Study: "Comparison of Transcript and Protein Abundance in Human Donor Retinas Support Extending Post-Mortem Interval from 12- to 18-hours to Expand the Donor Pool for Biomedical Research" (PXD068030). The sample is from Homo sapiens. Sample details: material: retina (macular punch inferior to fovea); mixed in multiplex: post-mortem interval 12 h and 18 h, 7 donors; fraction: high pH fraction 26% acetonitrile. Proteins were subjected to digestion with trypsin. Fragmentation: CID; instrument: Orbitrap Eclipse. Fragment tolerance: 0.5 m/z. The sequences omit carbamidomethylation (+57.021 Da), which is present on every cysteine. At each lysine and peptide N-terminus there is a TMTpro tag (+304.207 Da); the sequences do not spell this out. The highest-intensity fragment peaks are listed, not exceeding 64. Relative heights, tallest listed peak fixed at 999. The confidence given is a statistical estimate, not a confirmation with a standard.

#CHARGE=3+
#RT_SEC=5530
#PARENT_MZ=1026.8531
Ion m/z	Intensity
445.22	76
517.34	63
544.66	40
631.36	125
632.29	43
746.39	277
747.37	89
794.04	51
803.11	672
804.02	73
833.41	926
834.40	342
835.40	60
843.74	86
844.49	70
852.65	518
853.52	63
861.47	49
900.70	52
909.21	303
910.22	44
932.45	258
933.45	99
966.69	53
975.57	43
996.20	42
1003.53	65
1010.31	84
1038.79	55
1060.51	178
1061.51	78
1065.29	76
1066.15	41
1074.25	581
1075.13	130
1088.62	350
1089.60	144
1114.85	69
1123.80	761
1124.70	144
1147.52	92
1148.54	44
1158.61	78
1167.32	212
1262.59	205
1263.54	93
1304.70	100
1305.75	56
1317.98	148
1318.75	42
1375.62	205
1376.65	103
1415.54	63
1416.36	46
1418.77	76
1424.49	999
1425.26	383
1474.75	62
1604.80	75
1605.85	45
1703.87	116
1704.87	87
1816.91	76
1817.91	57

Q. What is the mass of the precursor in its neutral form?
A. Result 3077.537 Da; calc: (m/z − 1.00728) × 3.

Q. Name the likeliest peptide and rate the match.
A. LVTDQNISENWVIDSGAVSDWNVGR
Reliability: 99%

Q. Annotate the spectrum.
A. 445.22 y4 | 517.34 b2 | 631.36 y5 | 632.29 y5 M+1 | 746.39 y6 | 747.37 y6 M+1 | 803.11 b11²⁺ | 833.41 y7 | 834.40 y7 M+1 | 843.74 b12-H2O²⁺ | 844.49 b5-NH3 | 852.65 b12²⁺ | 861.47 b5 | 909.21 b13²⁺ | 932.45 y8 | 933.45 y8 M+1 | 966.69 b14²⁺ | 975.57 b6 | 996.20 y18²⁺ | 1003.53 y9 | 1010.31 b15²⁺ | 1038.79 b16²⁺ | 1060.51 y10 | 1061.51 y10 M+1 | 1074.25 b17²⁺ | 1088.62 b7 | 1089.60 b7 M+1 | 1123.80 b18²⁺ | 1147.52 y11 | 1148.54 y11 M+1 | 1167.32 b19²⁺ | 1262.59 y12 | 1263.54 y12 M+1 | 1304.70 b9 | 1305.75 b9 M+1 | 1317.98 b21²⁺ | 1375.62 y13 | 1376.65 y13 M+1 | 1418.77 b10 | 1424.49 b23²⁺ | 1474.75 y14 | 1604.80 b11 | 1605.85 b11 M+1 | 1703.87 b12 | 1704.87 b12 M+1 | 1816.91 b13 | 1817.91 b13 M+1

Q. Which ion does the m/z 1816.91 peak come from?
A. m/z 1816.91 = b13; the first 13 residues (LVTDQNISENWVI), charge 1+.

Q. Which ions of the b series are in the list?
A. b2, b5, b6, b7, b9, b10, b11, b12, b13, b14, b15, b16, b17, b18, b19, b21 and b23.